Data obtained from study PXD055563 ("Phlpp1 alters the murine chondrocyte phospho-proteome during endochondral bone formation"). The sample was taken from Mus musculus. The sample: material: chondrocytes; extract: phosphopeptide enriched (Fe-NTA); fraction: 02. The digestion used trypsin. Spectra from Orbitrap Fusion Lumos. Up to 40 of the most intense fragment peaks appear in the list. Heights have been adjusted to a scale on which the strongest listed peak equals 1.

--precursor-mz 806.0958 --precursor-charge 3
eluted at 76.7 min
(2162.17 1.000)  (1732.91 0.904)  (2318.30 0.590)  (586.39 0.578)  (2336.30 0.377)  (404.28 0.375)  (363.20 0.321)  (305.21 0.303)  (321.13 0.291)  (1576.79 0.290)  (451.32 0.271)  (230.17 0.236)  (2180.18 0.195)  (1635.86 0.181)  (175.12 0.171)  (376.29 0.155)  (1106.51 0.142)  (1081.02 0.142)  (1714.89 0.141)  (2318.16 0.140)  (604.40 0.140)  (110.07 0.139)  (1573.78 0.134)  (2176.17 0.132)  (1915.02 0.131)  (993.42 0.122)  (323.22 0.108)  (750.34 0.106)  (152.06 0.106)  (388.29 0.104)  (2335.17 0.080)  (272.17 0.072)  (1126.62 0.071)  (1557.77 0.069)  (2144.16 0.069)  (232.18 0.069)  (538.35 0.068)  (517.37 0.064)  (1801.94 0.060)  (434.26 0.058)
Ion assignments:
175.12,y1
363.20,y3
750.34,y7
993.42,y9
1106.51,y10
1635.86,y12
1732.91,y13
404.28,b1
517.37,b2
1714.89,y13-H2O
1801.94,y14-H3PO4
1915.02,y15-H3PO4
586.39,b3-H3PO4
376.29,a1
305.21,intact tag
Top candidate: (+304.21)-VLS(+79.97)PPK(+304.21)LNEANSDTSR
Chance of being right: 0.99
Theoretical neutral mass: 2415.2656 Da
Mass error: -0.0 ppm
Explained intensity: 43%
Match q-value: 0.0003
Taxon: Mus musculus